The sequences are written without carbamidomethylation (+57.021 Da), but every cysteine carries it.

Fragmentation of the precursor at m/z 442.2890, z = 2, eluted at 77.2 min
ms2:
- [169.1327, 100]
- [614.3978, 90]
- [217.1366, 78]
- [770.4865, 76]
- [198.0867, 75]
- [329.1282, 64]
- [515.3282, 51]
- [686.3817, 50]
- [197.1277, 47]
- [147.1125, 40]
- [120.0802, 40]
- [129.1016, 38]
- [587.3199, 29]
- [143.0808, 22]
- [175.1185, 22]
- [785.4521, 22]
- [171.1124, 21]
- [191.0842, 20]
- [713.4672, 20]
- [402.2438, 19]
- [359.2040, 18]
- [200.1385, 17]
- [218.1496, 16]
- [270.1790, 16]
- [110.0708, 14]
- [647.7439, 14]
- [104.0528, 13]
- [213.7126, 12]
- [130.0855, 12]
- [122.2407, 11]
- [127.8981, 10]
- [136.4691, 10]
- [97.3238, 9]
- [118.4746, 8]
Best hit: LGVVLNLR
Reliability: 0.99
Mods: none; Elemental formula: C40H74N12O10; Explained intensity: 29%; Protein: Cytochrome P450 7B1 (CYP7B1, O75881); Taxon: Homo sapiens; Peptide ends: one end was not made by the enzyme; Order taken from the database: N6-L7
Peaks accounted for:
- b2, 171.1124
- y1, 175.1185
- b3, 270.1790
- y3, 402.2438
- y4, 515.3282
- y5, 614.3978
- y6, 713.4672
- y7, 770.4865

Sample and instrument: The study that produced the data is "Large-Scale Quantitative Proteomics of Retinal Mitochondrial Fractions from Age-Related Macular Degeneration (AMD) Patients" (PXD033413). Species: Homo sapiens. The sample: material: retinal pigment epithelium, organelle-enriched fraction; clinical group: no AMD (Minnesota Grading System stage 1). Digestion of the proteins employed trypsin. The measurements were made on Orbitrap Fusion Lumos.